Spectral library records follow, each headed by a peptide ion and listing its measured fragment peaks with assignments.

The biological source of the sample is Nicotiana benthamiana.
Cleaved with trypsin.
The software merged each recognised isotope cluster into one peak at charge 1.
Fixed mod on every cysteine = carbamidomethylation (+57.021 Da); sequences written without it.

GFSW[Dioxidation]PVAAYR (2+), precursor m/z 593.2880
<peaks>
105.066 | 5
120.081 | 18 immonium F
129.102 | 4
131.118 | 6
136.076 | 5 immonium Y
169.133 | 4
174.055 | 13
175.119 | 8 y1
177.102 | 32 a2
205.097 | 15 b2
216.098 | 14
225.123 | 4
242.150 | 12 int. VAA
259.103 | 6
292.130 | 6 b3
306.108 | 7 int. SW[Dioxidation]
329.181 | 4
355.069 | 7
371.192 | 4
409.219 | 4 y3
480.256 | 11 y4
503.293 | 11
559.356 | 4
579.325 | 5 y5
616.376 | 12
630.392 | 11
676.377 | 100 y6
685.435 | 5
729.461 | 12
743.476 | 7
774.424 | 8
782.487 | 5
813.493 | 7
814.508 | 13
857.519 | 14
877.418 | 5 y7-NH3
894.444 | 6 y7
943.556 | 24
970.607 | 6
981.478 | 29 y8
</peaks>
Probability: 0.90

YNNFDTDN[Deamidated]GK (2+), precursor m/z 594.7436
<peaks>
120.081 | 8 immonium F
129.102 | 8 y1-H2O
136.076 | 100 immonium Y
147.113 | 9 y1
173.091 | 5
201.086 | 5
201.122 | 5
204.134 | 21 y2
221.083 | 5
233.092 | 15
261.087 | 15 b2-NH3
272.123 | 5
278.113 | 25 b2
285.007 | 17
299.059 | 12
319.161 | 21 y3
325.149 | 5
355.067 | 75
392.155 | 5 b3
434.186 | 6 y4
443.203 | 5
473.268 | 7
531.277 | 48
535.235 | 19 y5
554.304 | 21
632.248 | 5 y6-H2O
646.314 | 9
650.262 | 22 y6
775.357 | 13
797.328 | 18 y7
846.393 | 15
862.412 | 5
894.352 | 7 y8-NH3
911.371 | 29 y8
917.428 | 5
945.520 | 8
959.473 | 25
1008.383 | 6 y9-NH3
1025.415 | 12 y9
1125.518 | 5
</peaks>
Probability: 0.99